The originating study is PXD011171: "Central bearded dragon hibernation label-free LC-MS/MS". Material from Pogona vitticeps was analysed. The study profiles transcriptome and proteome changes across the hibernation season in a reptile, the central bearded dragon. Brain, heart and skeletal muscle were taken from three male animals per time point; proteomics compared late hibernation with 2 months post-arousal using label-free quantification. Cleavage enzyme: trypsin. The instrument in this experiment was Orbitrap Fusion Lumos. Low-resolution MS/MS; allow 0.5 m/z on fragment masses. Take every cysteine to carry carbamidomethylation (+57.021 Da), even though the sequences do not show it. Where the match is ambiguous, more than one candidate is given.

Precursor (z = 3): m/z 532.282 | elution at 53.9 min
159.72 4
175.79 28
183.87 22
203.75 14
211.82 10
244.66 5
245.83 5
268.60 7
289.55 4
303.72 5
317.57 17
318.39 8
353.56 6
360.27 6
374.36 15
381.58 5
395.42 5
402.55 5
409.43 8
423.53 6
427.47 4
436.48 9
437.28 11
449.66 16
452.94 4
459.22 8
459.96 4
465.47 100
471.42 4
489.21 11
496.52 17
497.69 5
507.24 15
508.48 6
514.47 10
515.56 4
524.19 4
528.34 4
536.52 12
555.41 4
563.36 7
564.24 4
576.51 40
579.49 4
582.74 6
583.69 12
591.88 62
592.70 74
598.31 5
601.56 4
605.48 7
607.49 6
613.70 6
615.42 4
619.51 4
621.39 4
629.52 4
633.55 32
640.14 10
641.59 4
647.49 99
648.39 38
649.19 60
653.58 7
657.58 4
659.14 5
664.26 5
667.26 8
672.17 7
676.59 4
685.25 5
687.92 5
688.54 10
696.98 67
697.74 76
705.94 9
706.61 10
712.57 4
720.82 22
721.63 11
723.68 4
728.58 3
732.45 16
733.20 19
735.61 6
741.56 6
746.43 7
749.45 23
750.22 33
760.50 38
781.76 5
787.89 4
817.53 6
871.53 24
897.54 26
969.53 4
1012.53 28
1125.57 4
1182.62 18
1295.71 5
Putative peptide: MAPLGIDHLASSINR
How sure: 99%
PTMs: none; Molecular formula: C68H115N21O21S; Bonds covered: 11 of 14; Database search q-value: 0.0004; Order not shown by the fragments: S12-R15
Fragment annotation: 647.49 -> y6 | 696.98 -> y13++ | 591.88 -> y11++ | 576.51 -> y5 | 760.50 -> y7 | 1012.53 -> y9 | 897.54 -> y8 | 1182.62 -> y11 | 732.45 -> y14++ | 449.66 -> y8++ | 507.24 -> y9++ | 489.21 -> y4 | 409.43 -> b8-H2O++ | 563.36 -> y10++ | 1295.71 -> y12 | 1125.57 -> y10